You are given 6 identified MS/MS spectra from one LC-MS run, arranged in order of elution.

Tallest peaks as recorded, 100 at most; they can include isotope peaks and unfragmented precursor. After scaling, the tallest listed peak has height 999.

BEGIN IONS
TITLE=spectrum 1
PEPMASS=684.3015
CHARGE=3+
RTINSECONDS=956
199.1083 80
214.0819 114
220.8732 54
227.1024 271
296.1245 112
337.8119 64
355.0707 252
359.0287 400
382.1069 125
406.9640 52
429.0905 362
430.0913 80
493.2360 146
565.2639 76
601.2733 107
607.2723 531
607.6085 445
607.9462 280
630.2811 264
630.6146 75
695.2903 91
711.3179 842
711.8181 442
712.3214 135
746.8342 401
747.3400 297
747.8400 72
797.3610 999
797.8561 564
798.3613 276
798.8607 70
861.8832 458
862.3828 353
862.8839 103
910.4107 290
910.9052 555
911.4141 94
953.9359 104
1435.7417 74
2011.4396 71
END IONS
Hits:
1) GSSPETAPERGTGESDSSGSR (90%)
Fragment ions:
199.1083: int. PE-CO
214.0819: b3-H2O
227.1024: int. PE
296.1245: y6-NH3^2+
493.2360: y5
607.2723: y18^3+
607.6085: y18^3+ iso1
607.9462: y18^3+ iso2
630.2811: b7
695.2903: y7
711.3179: y14^2+
711.8181: y14^2+ iso1
712.3214: y14^2+ iso2
746.8342: y15^2+
747.3400: y15^2+ iso1
747.8400: y15^2+ iso2
797.3610: y16^2+
797.8561: y16^2+ iso1
798.3613: y16^2+ iso2
798.8607: y16^2+ iso3
861.8832: y17^2+
862.3828: y17^2+ iso1
862.8839: y17^2+ iso2
910.4107: y18^2+
910.9052: y18^2+ iso1
911.4141: y18^2+ iso2
953.9359: y19^2+

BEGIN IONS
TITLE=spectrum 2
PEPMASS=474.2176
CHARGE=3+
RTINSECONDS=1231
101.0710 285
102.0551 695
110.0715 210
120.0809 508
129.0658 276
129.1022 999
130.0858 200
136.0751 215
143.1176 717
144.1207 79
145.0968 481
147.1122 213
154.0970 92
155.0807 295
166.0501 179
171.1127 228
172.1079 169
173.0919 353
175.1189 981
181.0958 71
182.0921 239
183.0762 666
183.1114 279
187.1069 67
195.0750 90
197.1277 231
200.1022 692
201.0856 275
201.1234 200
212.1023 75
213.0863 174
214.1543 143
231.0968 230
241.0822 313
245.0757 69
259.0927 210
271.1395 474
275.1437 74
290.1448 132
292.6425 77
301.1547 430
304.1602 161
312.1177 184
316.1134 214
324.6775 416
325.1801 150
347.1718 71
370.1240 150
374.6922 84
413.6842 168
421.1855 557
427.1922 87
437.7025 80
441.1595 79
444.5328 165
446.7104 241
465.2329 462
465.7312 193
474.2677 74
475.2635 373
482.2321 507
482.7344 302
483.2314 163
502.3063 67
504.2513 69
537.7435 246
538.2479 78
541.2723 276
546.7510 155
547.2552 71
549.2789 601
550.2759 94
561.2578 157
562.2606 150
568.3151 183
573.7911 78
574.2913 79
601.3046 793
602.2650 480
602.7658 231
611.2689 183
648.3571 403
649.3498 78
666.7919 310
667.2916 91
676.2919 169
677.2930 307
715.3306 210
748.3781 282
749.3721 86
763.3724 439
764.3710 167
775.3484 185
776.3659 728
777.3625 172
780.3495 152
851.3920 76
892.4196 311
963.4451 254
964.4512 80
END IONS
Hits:
1) AQEEAEDVKMDR (99%)
Fragment ions:
101.0710: Imm-Q
102.0551: Imm-E
172.1079: a2
175.1189: y1
182.0921: b2-H2O
183.0762: b2-NH3
200.1022: b2
275.1437: y4^2+
290.1448: y2
301.1547: a3
312.1177: b3-NH3
316.1134: int. AED
324.6775: y5^2+
325.1801: y5^2+ iso1
421.1855: y3
437.7025: y7-H2O^2+
441.1595: b4-NH3
446.7104: y7^2+
482.2321: y8^2+
482.7344: y8^2+ iso1
483.2314: y8^2+ iso2
537.7435: y9-H2O^2+
538.2479: y9-H2O^2+ iso1
546.7510: y9^2+
547.2552: y9^2+ iso1
549.2789: y4
602.2650: y10-H2O^2+
602.7658: y10-H2O^2+ iso1
611.2689: y10^2+
666.7919: y11-NH3^2+
667.2916: y11-NH3^2+ iso1
763.3724: y6
764.3710: y6 iso1
892.4196: y7
963.4451: y8
964.4512: y8 iso1

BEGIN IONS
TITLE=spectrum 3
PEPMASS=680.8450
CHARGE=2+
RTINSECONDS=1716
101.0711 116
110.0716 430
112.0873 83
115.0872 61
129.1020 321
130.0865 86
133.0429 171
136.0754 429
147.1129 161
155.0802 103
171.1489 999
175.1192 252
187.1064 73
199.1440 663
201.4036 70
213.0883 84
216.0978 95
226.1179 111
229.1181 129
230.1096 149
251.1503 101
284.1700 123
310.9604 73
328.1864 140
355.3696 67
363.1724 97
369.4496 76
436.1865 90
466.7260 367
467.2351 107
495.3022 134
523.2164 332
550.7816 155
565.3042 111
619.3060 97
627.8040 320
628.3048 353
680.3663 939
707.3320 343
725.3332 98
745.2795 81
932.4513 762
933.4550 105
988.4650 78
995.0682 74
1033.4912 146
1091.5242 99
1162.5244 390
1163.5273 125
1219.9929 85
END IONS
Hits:
1) VVETPQALSC(+57.02)EK (99%)
Fragment ions:
101.0711: Imm-Q
129.1020: y1-H2O
130.0865: y1-NH3
133.0429: Imm-C(cam)
147.1129: y1
171.1489: a2
199.1440: b2
226.1179: int. PQ
229.1181: int. VE
328.1864: b3
436.1865: y3
466.7260: y8^2+
523.2164: y4
707.3320: y6
932.4513: y8
933.4550: y8 iso1
1033.4912: y9
1162.5244: y10
1163.5273: y10 iso1

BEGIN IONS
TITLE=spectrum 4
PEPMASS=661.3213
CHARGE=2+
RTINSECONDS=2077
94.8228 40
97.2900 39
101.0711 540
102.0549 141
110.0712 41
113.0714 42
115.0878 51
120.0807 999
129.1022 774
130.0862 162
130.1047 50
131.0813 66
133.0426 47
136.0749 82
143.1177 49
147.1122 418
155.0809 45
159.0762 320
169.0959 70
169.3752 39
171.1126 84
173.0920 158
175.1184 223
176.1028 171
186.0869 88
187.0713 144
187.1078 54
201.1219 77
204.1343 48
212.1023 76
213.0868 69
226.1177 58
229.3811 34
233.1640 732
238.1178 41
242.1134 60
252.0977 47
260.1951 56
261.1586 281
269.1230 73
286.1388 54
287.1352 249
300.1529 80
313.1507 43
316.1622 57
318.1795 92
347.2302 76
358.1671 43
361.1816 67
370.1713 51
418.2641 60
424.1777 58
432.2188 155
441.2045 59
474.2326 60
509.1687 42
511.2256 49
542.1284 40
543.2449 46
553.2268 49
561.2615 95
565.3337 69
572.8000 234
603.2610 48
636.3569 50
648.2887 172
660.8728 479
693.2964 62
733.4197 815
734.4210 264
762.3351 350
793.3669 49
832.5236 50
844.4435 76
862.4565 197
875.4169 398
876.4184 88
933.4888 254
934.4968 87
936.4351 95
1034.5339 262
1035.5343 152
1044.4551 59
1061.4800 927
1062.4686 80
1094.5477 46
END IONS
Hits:
1) FLGELNSEAGER (99%)
Fragment ions:
102.0549: Imm-E
120.0807: Imm-F
175.1184: y1
233.1640: a2
261.1586: b2
287.1352: y2-NH3
300.1529: int. LGE
318.1795: b3
361.1816: y3
432.2188: y4
543.2449: y5-H2O
561.2615: y5
648.2887: y6
762.3351: y7
875.4169: y8
876.4184: y8 iso1
1044.4551: y10-NH3
1061.4800: y10

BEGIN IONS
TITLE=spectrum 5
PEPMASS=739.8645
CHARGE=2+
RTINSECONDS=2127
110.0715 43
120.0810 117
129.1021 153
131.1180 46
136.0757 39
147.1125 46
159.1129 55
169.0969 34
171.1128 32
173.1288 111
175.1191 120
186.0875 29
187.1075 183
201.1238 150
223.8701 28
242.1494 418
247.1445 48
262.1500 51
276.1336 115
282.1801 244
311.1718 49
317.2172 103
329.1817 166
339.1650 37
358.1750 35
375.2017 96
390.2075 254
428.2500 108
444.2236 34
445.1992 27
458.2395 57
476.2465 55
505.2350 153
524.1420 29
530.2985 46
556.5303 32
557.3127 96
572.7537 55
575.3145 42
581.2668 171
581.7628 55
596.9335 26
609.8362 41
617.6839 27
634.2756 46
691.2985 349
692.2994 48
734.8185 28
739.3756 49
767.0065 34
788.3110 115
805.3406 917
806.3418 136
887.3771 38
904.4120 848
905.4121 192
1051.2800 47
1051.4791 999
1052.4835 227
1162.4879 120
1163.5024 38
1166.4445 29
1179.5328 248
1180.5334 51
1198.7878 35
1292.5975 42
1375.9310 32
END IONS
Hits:
1) VSIQFVNGEDQSR (99%)
Fragment ions:
120.0810: Imm-F
159.1129: a2
169.0969: b2-H2O
173.1288: int. SI-CO
175.1191: y1
187.1075: b2
201.1238: int. SI
242.1494: int. IQ
247.1445: int. FV
262.1500: y2
276.1336: int. QF
282.1801: b3-H2O
311.1718: int. SIQ-H2O
329.1817: int. SIQ
375.2017: int. QFV
390.2075: y3
428.2500: b4
476.2465: int. SIQF
505.2350: y4
557.3127: b5-H2O
575.3145: b5
581.2668: y10-H2O^2+
634.2756: y5
691.2985: y6
692.2994: y6 iso1
788.3110: y7-NH3
805.3406: y7
806.3418: y7 iso1
887.3771: y8-NH3
904.4120: y8
905.4121: y8 iso1
1051.4791: y9
1052.4835: y9 iso1
1179.5328: y10
1180.5334: y10 iso1

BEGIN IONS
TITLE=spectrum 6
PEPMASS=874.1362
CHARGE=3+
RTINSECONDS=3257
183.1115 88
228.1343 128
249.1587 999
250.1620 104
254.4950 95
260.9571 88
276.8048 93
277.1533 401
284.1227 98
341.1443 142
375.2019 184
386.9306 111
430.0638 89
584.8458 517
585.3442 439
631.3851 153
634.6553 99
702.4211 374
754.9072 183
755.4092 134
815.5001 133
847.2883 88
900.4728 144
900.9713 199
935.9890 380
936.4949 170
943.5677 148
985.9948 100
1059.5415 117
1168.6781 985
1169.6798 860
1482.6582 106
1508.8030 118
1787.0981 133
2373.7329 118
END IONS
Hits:
1) YILNFVASGFGPADPQQLASLQKR (90%)
Fragment ions:
228.1343: int. LN
249.1587: a2
250.1620: a2 iso1
277.1533: b2
284.1227: int. PAD
341.1443: int. DPQ
375.2019: int. LNF
584.8458: y10^2+
585.3442: y10^2+ iso1
631.3851: y5
702.4211: y6
754.9072: y14^2+
755.4092: y14^2+ iso1
815.5001: y7
900.4728: y17^2+
900.9713: y17^2+ iso1
935.9890: y18^2+
936.4949: y18^2+ iso1
943.5677: y8
1168.6781: y10
1169.6798: y10 iso1
1508.8030: y14

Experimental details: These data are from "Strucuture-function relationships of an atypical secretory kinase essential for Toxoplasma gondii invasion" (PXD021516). The sample was obtained from Toxoplasma gondii GT1. Proteins were subjected to digestion with trypsin. Source instrument: Q Exactive Plus.